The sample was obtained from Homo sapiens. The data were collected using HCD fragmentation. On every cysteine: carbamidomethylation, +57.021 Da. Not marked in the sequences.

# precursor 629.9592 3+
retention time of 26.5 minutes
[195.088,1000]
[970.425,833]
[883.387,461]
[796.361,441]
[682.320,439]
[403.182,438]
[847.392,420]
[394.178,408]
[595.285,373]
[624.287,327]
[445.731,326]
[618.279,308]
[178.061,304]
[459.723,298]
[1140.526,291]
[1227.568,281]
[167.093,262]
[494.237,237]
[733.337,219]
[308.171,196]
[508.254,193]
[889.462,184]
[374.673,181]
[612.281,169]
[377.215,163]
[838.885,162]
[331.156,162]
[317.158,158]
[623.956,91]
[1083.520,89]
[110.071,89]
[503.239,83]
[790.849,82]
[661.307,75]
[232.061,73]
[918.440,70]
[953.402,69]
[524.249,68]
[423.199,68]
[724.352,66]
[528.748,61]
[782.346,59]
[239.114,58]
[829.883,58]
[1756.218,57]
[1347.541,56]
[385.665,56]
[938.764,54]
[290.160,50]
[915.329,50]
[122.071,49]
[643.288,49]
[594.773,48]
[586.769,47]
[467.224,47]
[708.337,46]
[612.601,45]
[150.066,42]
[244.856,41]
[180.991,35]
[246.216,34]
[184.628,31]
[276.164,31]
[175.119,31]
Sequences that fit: {"GHLDTHSGLSSNSSMTTR": 0.99}
PTMs: none | Theoretical neutral mass: 1886.8541 Da | Share of listed intensity explained: 79% | Bond coverage: 16 of 17 | From protein: Sorting nexin-20 (SNX20, Q7Z614)
Peak identities: y1 (175.119), y2 (276.164), y3 (377.215), y4 (508.254), y5 (595.285), y6 (682.320), y7 (796.361), y8 (883.387), y9 (970.425), y10 (1083.520), y11 (1140.526), y12 (1227.568), y14(2+) (733.337), y15(2+) (790.849), y16(2+) (847.392), b2 (195.088), b3 (308.171), b4 (423.199), b5 (524.249), b6 (661.307), b6(2+) (331.156), b7(2+) (374.673), b8(2+) (403.182), b9 (918.440), b9(2+) (459.723), b10(2+) (503.239), y9-17 (953.402), y15-17(2+) (782.346), y16-17(2+) (838.885), b3-18 (290.160), b6-18 (643.288), b8-18(2+) (394.178), b10-18(2+) (494.237), b12-18(2+) (594.773), a2 (167.093), precursor-18(3+) (623.956), precursor-17(3+) (624.287), int TH (239.114), int HLDT (467.224), Imm-H (110.071)